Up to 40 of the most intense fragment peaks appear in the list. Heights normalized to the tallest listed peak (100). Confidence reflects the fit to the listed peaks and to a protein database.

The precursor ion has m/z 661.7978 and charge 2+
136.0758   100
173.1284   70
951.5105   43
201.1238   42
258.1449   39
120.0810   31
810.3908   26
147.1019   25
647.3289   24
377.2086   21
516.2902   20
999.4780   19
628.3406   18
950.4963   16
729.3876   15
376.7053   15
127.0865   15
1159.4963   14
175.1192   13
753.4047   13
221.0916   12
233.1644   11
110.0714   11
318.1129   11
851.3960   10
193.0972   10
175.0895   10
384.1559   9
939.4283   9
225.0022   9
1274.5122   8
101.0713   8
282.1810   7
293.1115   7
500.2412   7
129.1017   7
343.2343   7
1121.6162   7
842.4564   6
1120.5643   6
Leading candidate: YGYEYMGLNGR
Conf.: 99%
Could also be: none
Modified residues: none; Molecular formula: C59H83N15O18S; Calculated mass: 1321.5761 Da; Error: +3.7 ppm; Explained intensity: 30%; Bonds covered: 6 of 10; Neutral mass: 1321.581 Da; Residues the ladder does not order: Y1-G2, G7-G10
What each peak is:
136.0758   100 immonium Y
173.1284   70 ?
951.5105   43 ?
201.1238   42 ?
258.1449   39 ?
120.0810   31 ?
810.3908   26 y7
147.1019   25 ?
647.3289   24 y6
377.2086   21 ?
516.2902   20 y5
999.4780   19 ?
628.3406   18 ?
950.4963   16 ?
729.3876   15 ?
376.7053   15 ?
127.0865   15 ?
1159.4963   14 ?
175.1192   13 y1
753.4047   13 ?
221.0916   12 b2
233.1644   11 ?
110.0714   11 ?
318.1129   11 ?
851.3960   10 ?
193.0972   10 a2
175.0895   10 ?
384.1559   9 b3
939.4283   9 y8
225.0022   9 ?
1274.5122   8 ?
101.0713   8 ?
282.1810   7 ?
293.1115   7 ?
500.2412   7 ?
129.1017   7 ?
343.2343   7 ?
1121.6162   7 ?
842.4564   6 ?
1120.5643   6 ?
Likely also present: AMDYLTPEQVR, charge 2, m/z 661.83; its peaks: b3 318.11, y5 628.34, y6 729.39, y9 1120.56

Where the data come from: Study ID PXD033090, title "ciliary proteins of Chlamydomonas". The specimen is from Chlamydomonas reinhardtii. Experimental condition: strain: 21gr (CC-1690, mt+); genotype: wild type; material: cilia. Digestion of the proteins employed trypsin. The fragmentation method was HCD, and the measurements were made on Q Exactive HF.